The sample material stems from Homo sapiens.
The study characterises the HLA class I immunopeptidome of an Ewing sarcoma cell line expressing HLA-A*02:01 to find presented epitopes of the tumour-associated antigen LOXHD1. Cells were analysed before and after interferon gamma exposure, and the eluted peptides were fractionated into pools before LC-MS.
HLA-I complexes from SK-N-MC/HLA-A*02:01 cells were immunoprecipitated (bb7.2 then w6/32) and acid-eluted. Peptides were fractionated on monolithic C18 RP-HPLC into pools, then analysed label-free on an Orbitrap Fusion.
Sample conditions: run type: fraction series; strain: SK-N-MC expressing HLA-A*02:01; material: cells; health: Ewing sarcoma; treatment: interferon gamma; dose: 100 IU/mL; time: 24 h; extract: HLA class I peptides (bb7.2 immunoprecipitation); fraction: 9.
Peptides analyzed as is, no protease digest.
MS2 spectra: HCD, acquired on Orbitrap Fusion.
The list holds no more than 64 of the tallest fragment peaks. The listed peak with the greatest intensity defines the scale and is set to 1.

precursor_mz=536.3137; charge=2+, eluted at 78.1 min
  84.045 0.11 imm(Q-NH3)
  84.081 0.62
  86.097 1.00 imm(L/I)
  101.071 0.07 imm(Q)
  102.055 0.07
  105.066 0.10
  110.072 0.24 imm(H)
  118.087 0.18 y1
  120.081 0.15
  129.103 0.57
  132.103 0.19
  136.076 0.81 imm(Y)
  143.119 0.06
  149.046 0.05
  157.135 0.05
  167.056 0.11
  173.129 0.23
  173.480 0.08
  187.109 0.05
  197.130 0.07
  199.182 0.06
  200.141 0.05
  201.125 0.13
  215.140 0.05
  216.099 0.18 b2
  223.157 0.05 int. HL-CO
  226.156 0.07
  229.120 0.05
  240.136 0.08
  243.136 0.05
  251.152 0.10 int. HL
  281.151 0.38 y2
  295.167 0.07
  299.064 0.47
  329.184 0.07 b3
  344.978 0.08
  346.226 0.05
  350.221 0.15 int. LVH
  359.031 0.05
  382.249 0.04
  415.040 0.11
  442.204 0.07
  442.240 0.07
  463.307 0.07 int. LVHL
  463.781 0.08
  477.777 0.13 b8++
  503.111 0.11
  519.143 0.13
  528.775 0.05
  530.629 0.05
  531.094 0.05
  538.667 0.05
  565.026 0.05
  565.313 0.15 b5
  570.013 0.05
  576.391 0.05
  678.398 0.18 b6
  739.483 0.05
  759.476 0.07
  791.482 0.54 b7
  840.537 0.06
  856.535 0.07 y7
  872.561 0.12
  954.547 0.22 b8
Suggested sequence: SQLVHLIYV
Confidence: 0.99
Chemical formula: C51H82N12O13
Calculated mass: 1070.6124 Da
Error: +0.4 ppm
Protein: FAST kinase domain-containing protein 5, mitochondrial (FASTKD5, Q7L8L6)
Position in protein: 279-287
Protein's organism: Homo sapiens
Neutral mass: 1070.613 Da
Residues the ladder does not order: S1-Q2, V4-H5